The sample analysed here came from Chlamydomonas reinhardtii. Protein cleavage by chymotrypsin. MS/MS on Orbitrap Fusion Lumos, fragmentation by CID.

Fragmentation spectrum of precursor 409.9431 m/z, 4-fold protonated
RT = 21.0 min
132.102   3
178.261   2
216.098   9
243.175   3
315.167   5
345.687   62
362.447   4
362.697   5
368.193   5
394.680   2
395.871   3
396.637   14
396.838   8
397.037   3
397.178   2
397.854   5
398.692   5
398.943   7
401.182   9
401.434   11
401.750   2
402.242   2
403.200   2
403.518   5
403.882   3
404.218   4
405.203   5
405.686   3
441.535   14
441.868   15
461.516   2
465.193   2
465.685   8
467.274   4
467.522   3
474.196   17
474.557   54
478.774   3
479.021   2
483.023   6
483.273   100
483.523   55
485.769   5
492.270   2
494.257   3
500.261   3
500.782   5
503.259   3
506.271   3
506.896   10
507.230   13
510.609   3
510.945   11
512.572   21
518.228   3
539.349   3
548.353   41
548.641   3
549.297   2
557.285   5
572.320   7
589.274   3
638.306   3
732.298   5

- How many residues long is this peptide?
  Its length is 14 residues.

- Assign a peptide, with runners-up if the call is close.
  TNVMRDDDGRSKGW
Certainty: almost certain, 99%

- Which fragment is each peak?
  {"345.687": "y6++", "474.557": "y12+++", "512.572": "y13+++", "474.196": "b8++", "441.868": "y11+++ 13C", "441.535": "y11+++", "216.098": "b2", "465.685": "b8-NH3++", "315.167": "b3", "397.854": "y10+++", "405.686": "p-NH3++++", "518.228": "y9++", "403.200": "y7++", "465.193": "b8-H2O++"}

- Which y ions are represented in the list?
  y6, y7, y9, y10, y11, y12 and y13.

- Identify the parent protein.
  Gbp1p (GBP1, Q39568), residues 40 to 53.

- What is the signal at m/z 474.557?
  mz=474.557; ion=y12+++; description=the last 12 residues (VMRDDDGRSKGW), charge 3+

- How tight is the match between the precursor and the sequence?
  Against the calculated m/z of 409.9429, the error is +0.6 ppm.